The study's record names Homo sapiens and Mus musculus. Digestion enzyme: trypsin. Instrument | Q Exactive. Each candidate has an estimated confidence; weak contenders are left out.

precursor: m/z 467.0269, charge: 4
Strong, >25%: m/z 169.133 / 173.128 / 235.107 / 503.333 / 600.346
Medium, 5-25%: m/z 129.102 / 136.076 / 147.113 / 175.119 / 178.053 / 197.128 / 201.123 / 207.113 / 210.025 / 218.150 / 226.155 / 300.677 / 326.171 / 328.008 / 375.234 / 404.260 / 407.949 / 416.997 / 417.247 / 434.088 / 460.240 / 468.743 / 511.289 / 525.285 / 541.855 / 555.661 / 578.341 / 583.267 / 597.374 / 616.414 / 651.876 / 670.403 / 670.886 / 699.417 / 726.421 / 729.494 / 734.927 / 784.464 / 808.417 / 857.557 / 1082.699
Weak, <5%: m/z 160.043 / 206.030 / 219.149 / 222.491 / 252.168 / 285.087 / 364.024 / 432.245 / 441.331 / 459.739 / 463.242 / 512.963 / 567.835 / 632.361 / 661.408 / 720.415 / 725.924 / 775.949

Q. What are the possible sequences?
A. SLPVEEQPKQIIVTRK (prob. 99%)

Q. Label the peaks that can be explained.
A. 147.113 = y1 | 404.260 = y3 | 503.333 = y4 | 252.168 = y4^2 | 616.414 = y5 | 729.494 = y6 | 857.557 = y7 | 1082.699 = y9 | 541.855 = y9^2 | 670.403 = y11^2 | 734.927 = y12^2 | 784.464 = y13^2 | 555.661 = y14^3 | 416.997 = y14^4 | 201.123 = b2 | 129.102 = y1-H2O | 597.374 = y10-NH3^2 | 661.408 = y11-H2O^2 | 725.924 = y12-H2O^2 | 726.421 = y12-NH3^2 | 775.949 = y13-NH3^2 | 173.128 = a2 | 169.133 = int(PV-CO) | 197.128 = int(PV) | 226.155 = int(PK) | 326.171 = int(PVE) | 417.247 = y14^4 iso1